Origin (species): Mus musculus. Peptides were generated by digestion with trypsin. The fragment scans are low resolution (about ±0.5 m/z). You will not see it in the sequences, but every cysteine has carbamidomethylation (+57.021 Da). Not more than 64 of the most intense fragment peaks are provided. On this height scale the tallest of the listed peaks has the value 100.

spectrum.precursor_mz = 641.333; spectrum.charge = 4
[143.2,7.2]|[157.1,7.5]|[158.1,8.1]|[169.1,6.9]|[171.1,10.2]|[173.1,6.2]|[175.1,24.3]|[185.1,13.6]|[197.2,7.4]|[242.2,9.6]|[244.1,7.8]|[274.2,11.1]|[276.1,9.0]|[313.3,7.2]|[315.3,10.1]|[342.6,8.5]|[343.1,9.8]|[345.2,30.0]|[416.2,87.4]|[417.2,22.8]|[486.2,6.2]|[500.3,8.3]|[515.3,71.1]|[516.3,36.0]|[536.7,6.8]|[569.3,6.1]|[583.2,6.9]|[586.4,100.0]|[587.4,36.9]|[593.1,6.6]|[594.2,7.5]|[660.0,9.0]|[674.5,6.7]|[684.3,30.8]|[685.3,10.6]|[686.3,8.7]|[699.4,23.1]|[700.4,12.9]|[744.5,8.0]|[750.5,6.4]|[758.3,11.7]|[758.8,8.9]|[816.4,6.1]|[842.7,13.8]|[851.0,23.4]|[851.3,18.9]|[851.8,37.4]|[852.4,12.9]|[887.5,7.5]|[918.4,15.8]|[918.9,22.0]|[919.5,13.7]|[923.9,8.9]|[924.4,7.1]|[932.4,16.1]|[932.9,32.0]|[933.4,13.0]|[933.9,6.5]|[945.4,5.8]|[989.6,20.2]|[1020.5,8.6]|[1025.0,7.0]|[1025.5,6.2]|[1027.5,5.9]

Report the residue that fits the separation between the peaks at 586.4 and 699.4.
Observed 113.0, residue mass 113.1, matched to leucine or isoleucine (L/I).

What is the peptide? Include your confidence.
- SSKSNGLDCVNRPVEGYLAVAAVR (secure, 99%)

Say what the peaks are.
y1+ +R	175.1
y2+ +V	274.2
y3+ +A	345.2
y3++	173.1
y4+ +A	416.2
y5+ +V	515.3
y6+ +A	586.4
y7+ +L	699.4
y9+ +GY	919.5
y16++	887.5
y17++ +D	945.4
b16++	851.0
b17++ +Y	932.9
y1-NH3+	158.1
y6-NH3+	569.3
b5-H2O+	486.2
a10+	1020.5
b12++ or b18+++	660.0
b14++ or y14++	758.3
b17-NH3++ or b17-H2O++	923.9
y4+ 13C	417.2
y6+ 13C	587.4
y7+ 13C	700.4

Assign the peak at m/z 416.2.
At m/z 416.2: y4+, corresponding to the last 4 residues (AAVR), charge 1+.

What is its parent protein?
Lactotransferrin (Ltf, P08071), residues 435 to 458.

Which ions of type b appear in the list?
b16 and b17.